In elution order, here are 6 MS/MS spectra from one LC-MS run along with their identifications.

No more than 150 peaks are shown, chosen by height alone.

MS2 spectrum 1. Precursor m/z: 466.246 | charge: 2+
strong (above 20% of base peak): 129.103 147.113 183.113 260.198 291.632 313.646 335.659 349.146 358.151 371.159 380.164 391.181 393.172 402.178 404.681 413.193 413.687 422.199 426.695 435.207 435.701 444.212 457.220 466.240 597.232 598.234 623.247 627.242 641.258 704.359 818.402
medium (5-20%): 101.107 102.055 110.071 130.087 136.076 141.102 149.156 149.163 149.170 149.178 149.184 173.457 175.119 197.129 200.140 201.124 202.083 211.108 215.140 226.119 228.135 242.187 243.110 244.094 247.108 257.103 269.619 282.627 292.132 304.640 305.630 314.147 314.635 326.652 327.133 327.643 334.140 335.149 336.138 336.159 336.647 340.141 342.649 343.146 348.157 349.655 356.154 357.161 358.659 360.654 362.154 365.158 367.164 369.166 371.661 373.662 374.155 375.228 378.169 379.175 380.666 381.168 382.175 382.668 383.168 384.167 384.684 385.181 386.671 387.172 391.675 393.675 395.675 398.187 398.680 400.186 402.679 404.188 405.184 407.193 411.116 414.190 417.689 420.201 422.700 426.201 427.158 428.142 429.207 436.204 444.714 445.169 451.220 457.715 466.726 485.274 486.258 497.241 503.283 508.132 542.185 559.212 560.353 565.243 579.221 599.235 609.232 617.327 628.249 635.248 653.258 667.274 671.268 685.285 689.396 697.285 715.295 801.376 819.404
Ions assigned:
K immonium: 101.107
y1-H2O: 129.103
y1-NH3: 130.087
y1: 147.113
a2: 200.140
b2-NH3: 211.108
b2: 228.135
y2-H2O: 242.187
y2: 260.198
y3: 375.228
b4: 429.207
y4-H2O: 485.274
y4-NH3: 486.258
y4: 503.283
y5: 617.327
y6: 704.359
y7-NH3: 801.376
y7: 818.402
y7+i: 819.404
Call: LNSNQDLK (prob. 90%)
Protein's organism: Fusobacterium nucleatum

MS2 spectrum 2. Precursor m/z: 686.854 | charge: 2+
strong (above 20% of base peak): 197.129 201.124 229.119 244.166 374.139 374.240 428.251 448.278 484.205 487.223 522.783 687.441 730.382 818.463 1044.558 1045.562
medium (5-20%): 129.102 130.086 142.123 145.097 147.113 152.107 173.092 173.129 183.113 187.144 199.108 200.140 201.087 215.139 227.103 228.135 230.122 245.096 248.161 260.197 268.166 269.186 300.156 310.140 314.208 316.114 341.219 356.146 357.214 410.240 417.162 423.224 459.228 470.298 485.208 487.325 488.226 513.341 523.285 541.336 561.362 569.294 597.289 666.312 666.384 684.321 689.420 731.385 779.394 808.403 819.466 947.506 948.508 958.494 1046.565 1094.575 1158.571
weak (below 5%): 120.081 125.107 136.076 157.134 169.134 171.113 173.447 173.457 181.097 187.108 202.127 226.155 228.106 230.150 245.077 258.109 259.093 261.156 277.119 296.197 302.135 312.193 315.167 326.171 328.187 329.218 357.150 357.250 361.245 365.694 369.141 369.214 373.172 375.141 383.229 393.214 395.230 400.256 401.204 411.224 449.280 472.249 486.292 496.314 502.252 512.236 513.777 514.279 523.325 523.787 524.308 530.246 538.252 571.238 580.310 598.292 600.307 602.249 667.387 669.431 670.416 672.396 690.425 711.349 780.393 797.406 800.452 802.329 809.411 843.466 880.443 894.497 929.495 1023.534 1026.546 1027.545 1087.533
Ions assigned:
y1-H2O: 129.102
y1-NH3: 130.086
y1: 147.113
a2: 187.144
b2-H2O: 197.129
b2: 215.139
y2-H2O: 226.155
y2: 244.166
b3-H2O: 268.166
y3: 357.250
y6^2: 365.694
y4: 486.292
a5: 502.252
b5-H2O: 512.236
b5: 530.246
y6-CH4SO: 666.384
y6-CH4SO+i: 667.387
y6: 730.382
y6+i: 731.385
y7: 843.466
y8-CH4SO: 894.497
y8: 958.494
y9-CH4SO: 1023.534
y9: 1087.533
y10-CH4SO: 1094.575
y10: 1158.571
Call: LTAEDIPM[Oxidation]EIPK (prob. 99%)
Protein's organism: Fusobacterium nucleatum
Probably co-isolated: LDVPEEQISLTK (2+, m/z 686.37): b2 229.119, y2 248.161, b3 328.187, y3 361.245, y4 448.278, y5 561.362, y6 689.420, y7 818.463, y8 947.506, y9 1044.558

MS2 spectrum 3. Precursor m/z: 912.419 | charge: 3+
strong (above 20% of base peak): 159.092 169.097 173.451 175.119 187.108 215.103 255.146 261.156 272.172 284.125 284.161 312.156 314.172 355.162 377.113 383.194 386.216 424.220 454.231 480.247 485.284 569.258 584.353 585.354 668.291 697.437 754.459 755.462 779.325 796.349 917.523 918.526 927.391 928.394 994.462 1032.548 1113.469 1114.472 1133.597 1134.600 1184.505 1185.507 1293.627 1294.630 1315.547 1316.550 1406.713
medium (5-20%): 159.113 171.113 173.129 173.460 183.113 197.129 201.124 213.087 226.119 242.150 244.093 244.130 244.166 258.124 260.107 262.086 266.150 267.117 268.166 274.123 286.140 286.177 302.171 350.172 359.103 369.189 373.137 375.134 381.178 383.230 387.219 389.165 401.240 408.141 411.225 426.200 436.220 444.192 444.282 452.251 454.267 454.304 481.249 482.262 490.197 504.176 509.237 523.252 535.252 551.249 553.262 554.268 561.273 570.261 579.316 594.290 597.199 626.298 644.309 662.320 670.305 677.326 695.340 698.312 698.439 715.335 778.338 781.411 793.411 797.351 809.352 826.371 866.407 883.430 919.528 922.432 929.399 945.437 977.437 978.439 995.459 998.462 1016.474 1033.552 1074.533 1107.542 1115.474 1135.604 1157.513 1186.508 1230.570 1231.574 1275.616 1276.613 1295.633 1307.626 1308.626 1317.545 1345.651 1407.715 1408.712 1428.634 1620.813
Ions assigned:
W immonium: 159.092
a2: 187.108
b2: 215.103
y2-NH3: 244.130
y2: 261.156
internal PAP: 266.150
internal VPA: 268.166
internal APD: 284.125
a3: 286.177
internal DVP: 312.156
b3: 314.172
internal QDE: 373.137
internal MQD: 375.134
internal PAPD: 381.178
internal DVPA: 383.194
a4: 383.230
internal MAW: 389.165
internal DEY: 408.141
b4: 411.225
y3: 424.220
internal PDVN: 426.200
a5: 454.267
internal PAPDV: 480.247
internal PAPDV+i: 481.249
b5: 482.262
internal MQDE: 504.176
y4-H2O: 535.252
y4: 553.262
y4+i: 554.268
b6: 579.316
internal PAPDVN: 594.290
y5: 668.291
y6-H2O: 778.338
y6-NH3: 779.325
b8: 793.411
y6: 796.349
y6+i: 797.351
y7: 927.391
y7+i: 928.394
y7+2i: 929.399
y8: 1113.469
y8+i: 1114.472
y8+2i: 1115.474
y9: 1184.505
y9+i: 1185.507
y9+2i: 1186.508
b13: 1307.626
b13+i: 1308.626
y10: 1315.547
y10+i: 1316.550
y10+2i: 1317.545
y11: 1428.634
Call: VDVPAPDVNTNGQIMAWMQDEYNK (prob. 99%)
Protein's organism: Fusobacterium nucleatum
Probably co-isolated: VTTVC[Carbamidomethyl]TPGEAVDVIC[Carbamidomethyl]TDYGIVVNPR (3+, m/z 912.45): y1 175.119, b2 201.124, y2 272.172, b3 302.171, y3 386.216, b4 401.240, y4 485.284, b5 561.273, y5 584.353, b6 662.320, y6 697.437, y7 754.459, y8 917.523, b9 945.437, b10 1016.474, y9 1032.548, y10 1133.597, b12 1230.570, y11 1293.627, y12 1406.713, y14 1620.813

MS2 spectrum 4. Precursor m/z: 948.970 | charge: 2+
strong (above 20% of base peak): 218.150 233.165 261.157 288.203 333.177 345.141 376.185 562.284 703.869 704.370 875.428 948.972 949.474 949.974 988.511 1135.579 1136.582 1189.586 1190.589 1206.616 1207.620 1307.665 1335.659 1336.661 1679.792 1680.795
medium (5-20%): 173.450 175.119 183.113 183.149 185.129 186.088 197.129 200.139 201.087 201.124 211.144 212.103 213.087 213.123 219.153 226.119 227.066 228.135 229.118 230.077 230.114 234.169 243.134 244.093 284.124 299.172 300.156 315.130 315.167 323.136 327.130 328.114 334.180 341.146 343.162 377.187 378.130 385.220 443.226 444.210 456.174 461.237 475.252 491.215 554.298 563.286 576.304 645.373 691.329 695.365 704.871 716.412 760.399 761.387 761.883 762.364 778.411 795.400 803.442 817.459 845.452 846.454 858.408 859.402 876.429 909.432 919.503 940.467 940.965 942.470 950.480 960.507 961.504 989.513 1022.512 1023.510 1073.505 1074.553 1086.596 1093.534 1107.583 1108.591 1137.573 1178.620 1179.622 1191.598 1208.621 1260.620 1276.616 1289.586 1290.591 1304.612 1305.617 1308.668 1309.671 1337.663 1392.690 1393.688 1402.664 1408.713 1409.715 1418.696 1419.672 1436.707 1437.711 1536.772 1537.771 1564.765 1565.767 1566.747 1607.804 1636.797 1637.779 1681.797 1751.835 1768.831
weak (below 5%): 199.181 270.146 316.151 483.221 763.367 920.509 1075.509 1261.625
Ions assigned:
y2-H2O: 200.139
internal AE: 201.087
y2-NH3: 201.124
internal TQ-H2O: 212.103
y2: 218.150
y2+i: 219.153
internal DI: 229.118
internal TQ: 230.114
a2: 233.165
a2+i: 234.169
internal QD: 244.093
b2: 261.157
internal QDA: 315.130
y3-H2O: 315.167
y3-NH3: 316.151
internal TQD-H2O: 327.130
y3: 333.177
y3+i: 334.180
internal TQD: 345.141
b3: 376.185
b3+i: 377.187
internal FDD: 378.130
internal DIR: 385.220
y4-H2O: 443.226
y4-NH3: 444.210
y4: 461.237
b4: 491.215
y5: 562.284
y5+i: 563.286
y6: 691.329
y12^2: 703.869
y12^2+i: 704.370
y12^2+2i: 704.871
b6: 760.399
y13^2: 761.387
y13^2+i: 761.883
y7: 762.364
y7+i: 763.367
b7-NH3: 858.408
b7: 875.428
b7+i: 876.429
y8: 909.432
prec-NH3^2: 940.467
prec-NH3^2+i: 940.965
prec^2: 948.972
prec^2+i: 949.474
prec^2+2i: 949.974
prec^2+3i: 950.480
b8: 988.511
b8+i: 989.513
y9: 1022.512
y9+i: 1023.510
a9: 1107.583
a9+i: 1108.591
b9: 1135.579
b9+i: 1136.582
a10: 1178.620
a10+i: 1179.622
b10-NH3: 1189.586
b10-NH3+i: 1190.589
b10-NH3+2i: 1191.598
b10: 1206.616
b10+i: 1207.620
b10+2i: 1208.621
y11-NH3: 1276.616
a11: 1307.665
a11+i: 1308.668
a11+2i: 1309.671
b11: 1335.659
b11+i: 1336.661
b11+2i: 1337.663
a12: 1408.713
a12+i: 1409.715
b12-H2O: 1418.696
b12-NH3: 1419.672
b12: 1436.707
b12+i: 1437.711
a13: 1536.772
a13+i: 1537.771
b13: 1564.765
b13+i: 1565.767
y14: 1636.797
b14: 1679.792
b14+i: 1680.795
b14+2i: 1681.797
Call: LFDDIRDIFAETQDAK (prob. 99%)
Protein's organism: Fusobacterium nucleatum

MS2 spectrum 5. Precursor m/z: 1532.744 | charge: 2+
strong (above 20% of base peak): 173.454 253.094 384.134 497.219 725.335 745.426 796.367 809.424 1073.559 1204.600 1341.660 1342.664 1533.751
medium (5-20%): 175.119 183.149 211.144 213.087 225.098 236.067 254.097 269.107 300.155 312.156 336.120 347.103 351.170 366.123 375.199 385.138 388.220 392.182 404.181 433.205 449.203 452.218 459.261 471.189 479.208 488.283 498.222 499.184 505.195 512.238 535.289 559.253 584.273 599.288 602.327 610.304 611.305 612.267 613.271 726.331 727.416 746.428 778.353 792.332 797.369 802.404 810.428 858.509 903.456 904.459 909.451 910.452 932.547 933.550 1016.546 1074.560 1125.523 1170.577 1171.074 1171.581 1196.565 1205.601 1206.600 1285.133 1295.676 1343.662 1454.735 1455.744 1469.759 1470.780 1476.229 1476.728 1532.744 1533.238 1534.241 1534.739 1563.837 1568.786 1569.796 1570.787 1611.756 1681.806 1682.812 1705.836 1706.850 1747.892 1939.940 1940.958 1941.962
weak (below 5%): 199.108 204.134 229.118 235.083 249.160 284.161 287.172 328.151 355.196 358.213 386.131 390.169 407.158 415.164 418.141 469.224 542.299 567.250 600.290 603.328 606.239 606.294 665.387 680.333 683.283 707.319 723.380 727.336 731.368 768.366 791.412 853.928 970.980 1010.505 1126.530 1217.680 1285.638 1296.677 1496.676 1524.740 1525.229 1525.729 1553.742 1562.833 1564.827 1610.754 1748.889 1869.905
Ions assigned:
y1: 175.119
a2: 225.098
internal LD: 229.118
b2-H2O: 235.083
b2: 253.094
b2+i: 254.097
internal HM: 269.107
internal LDA: 300.155
internal MIL: 358.213
b3-H2O: 366.123
y3: 375.199
b3: 384.134
b3+i: 385.138
a4: 469.224
b4-H2O: 479.208
y4: 488.283
b4: 497.219
b4+i: 498.222
y5: 602.327
y5+i: 603.328
b5: 610.304
b5+i: 611.305
b6-H2O: 707.319
b6: 725.335
y6: 731.368
b7-H2O: 778.353
b7: 796.367
b7+i: 797.369
y7: 802.404
y8: 903.456
y8+i: 904.459
b8: 909.451
b8+i: 910.452
b9: 1010.505
y9: 1016.546
y10: 1073.559
y10+i: 1074.560
b10: 1125.523
b10+i: 1126.530
y21^2: 1170.577
y21^2+i: 1171.074
y21^2+2i: 1171.581
b11: 1196.565
y11: 1204.600
y11+i: 1205.601
y11+2i: 1206.600
y12: 1341.660
y12+i: 1342.664
y12+2i: 1343.662
y13: 1454.735
y13+i: 1455.744
b13: 1496.676
prec^2: 1532.744
prec^2+i: 1533.238
prec^2+2i: 1533.751
prec^2+3i: 1534.241
y14: 1568.786
y14+i: 1569.796
y14+2i: 1570.787
y15: 1705.836
y15+i: 1706.850
y17: 1939.940
y17+i: 1940.958
y17+2i: 1941.962
Call: DHMILDALTDAYHNIHMGITAENIAER (prob. 90%)
Protein's organism: Fusobacterium nucleatum

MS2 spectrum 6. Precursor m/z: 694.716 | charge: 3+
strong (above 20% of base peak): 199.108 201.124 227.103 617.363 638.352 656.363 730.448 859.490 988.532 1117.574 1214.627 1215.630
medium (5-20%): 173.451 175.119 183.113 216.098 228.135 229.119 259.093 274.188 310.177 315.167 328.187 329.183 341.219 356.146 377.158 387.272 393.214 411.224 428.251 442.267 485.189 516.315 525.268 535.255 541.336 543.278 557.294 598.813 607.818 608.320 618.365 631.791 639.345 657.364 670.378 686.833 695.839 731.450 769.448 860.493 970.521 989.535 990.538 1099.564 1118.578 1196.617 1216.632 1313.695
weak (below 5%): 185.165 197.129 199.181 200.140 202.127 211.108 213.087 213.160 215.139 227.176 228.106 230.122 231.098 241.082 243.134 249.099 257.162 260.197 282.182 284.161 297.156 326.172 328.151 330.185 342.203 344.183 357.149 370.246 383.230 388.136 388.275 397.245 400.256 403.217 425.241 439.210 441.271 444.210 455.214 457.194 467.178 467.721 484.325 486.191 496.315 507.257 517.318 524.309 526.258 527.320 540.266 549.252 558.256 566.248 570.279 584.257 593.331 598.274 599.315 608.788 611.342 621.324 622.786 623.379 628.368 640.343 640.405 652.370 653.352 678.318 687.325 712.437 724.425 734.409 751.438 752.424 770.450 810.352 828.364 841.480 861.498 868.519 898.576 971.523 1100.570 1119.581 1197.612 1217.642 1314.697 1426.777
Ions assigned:
y1: 175.119
internal LV-CO: 185.165
internal VP: 197.129
internal PE-CO: 199.108
internal IL-CO: 199.181
internal NI-CO: 200.140
a2: 201.124
a2+i: 202.127
b2-H2O: 211.108
internal TE-H2O: 213.087
internal LV: 213.160
internal LT: 215.139
internal TN: 216.098
internal PE: 227.103
internal IL: 227.176
internal PE+i: 228.106
internal NI: 228.135
b2: 229.119
b2+i: 230.122
internal TE: 231.098
internal EE-H2O: 241.082
internal EL: 243.134
y2-NH3: 257.162
internal EE: 259.093
y2: 274.188
internal VTN-H2O: 297.156
b3-H2O: 310.177
internal VTN: 315.167
internal VPE: 326.172
b3: 328.187
internal TNI: 329.183
internal TNI+i: 330.185
internal NIL: 341.219
internal EIV: 342.203
internal ELT: 344.183
internal PEE: 356.146
internal PEE+i: 357.149
y3-NH3: 370.246
y3: 387.272
internal EEE: 388.136
y3+i: 388.275
b4-H2O: 411.224
internal VTNI: 428.251
internal TNIL: 442.267
internal VPEE: 455.214
internal PEEE: 485.189
internal PEEE+i: 486.191
y4: 516.315
y4+i: 517.318
b5-H2O: 525.268
b5: 543.278
internal PEEEL: 598.274
y10-H2O^2: 598.813
y10-H2O^2+i: 599.315
y10^2: 607.818
y10^2+i: 608.320
y5: 617.363
y5+i: 618.365
a6: 628.368
b6-H2O: 638.352
b6: 656.363
b6+i: 657.364
y6-H2O: 712.437
y6: 730.448
y6+i: 731.450
b7-H2O: 751.438
b7-NH3: 752.424
b7: 769.448
b7+i: 770.450
y7-H2O: 841.480
y7: 859.490
y7+i: 860.493
y7+2i: 861.498
b8: 868.519
y8-H2O: 970.521
y8-H2O+i: 971.523
y8: 988.532
y8+i: 989.535
y8+2i: 990.538
y9-H2O: 1099.564
y9-H2O+i: 1100.570
y9: 1117.574
y9+i: 1118.578
y9+2i: 1119.581
y10-H2O: 1196.617
y10-H2O+i: 1197.612
y10: 1214.627
y10+i: 1215.630
y10+2i: 1216.632
y10+3i: 1217.642
y11: 1313.695
y11+i: 1314.697
y12: 1426.777
Call: EVVTNILVPEEELTEIVR (prob. 99%)
Protein's organism: Fusobacterium nucleatum

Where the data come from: Sample organism: Fusobacterium nucleatum subsp. nucleatum ATCC 23726. Conditions of this sample: strain: ATCC 23726; material: cells; genome: NZ_CP028109.1. Digestion protease: trypsin. Instrument: Orbitrap Fusion; fragmentation: HCD.